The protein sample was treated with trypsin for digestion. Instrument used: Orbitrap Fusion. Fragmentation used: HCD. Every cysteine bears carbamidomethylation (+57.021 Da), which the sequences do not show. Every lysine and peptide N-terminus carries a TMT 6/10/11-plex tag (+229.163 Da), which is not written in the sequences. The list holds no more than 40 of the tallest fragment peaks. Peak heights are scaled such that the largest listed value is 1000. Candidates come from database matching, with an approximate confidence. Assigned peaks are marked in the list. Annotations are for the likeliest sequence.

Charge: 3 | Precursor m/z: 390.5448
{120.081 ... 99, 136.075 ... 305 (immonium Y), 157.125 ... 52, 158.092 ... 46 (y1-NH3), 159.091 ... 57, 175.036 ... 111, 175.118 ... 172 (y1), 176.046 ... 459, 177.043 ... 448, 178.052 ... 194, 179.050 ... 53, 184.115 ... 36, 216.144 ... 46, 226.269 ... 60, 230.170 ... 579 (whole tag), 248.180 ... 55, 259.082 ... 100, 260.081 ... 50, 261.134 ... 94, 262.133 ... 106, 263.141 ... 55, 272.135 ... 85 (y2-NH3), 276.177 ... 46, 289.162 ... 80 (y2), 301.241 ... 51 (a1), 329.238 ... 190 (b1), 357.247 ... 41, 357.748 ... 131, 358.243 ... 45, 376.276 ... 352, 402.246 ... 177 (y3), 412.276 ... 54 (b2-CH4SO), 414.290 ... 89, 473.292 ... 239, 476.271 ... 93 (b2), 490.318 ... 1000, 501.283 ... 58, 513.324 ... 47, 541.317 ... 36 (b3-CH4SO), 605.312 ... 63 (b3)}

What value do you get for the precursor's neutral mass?
(m/z − 1.00728) × 3 = 1168.613 Da.

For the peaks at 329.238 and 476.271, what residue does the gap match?
The interval measures 147.033 and matches methionine (M) with oxidation, residue mass 147.035.

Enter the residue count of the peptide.
Its length is 7 residues.

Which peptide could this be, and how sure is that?
VM[Oxidation]EYINR
Certainty: high